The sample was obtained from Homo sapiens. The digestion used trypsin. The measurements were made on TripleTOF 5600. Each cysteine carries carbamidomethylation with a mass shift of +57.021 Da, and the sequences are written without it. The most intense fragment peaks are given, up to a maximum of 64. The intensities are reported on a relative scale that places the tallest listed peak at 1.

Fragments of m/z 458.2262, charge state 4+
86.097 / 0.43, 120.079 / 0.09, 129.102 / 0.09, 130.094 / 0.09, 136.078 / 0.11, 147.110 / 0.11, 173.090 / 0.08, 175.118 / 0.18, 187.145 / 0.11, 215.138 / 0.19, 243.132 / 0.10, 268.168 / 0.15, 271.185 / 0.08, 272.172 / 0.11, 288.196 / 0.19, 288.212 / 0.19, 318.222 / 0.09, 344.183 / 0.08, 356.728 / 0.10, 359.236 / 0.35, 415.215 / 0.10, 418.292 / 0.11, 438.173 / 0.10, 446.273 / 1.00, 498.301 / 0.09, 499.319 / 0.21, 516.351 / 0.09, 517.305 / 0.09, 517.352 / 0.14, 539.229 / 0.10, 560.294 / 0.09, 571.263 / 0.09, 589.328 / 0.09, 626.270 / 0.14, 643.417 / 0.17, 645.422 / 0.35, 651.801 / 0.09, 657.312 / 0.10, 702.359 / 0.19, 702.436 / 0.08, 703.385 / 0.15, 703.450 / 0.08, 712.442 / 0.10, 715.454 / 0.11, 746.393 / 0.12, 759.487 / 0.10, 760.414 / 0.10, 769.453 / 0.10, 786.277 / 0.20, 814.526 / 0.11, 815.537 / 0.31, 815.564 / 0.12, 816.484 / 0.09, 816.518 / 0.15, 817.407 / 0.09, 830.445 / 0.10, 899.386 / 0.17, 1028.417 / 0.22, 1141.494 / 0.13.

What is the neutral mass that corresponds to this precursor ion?
That works out to 1828.876 Da: (m/z − 1.00728) × 4.

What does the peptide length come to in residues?
Length: 17 residues.

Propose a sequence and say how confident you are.
ATIELCSTHANDASALR (very strong, 99%)

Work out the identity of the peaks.
y(4)	446.273
imm L/I	86.097
y(3)	359.236
y(2)	288.196
y(1)	175.118
b(3)-18	268.168
y(7)	746.393
internal HAND	438.173
b(4)	415.215
y(5)	517.305
y(8)	817.407
y(12)(2+)	651.801
b(2)	173.090

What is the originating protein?
Exportin-2 (CSE1L, P55060), residues 190 to 206.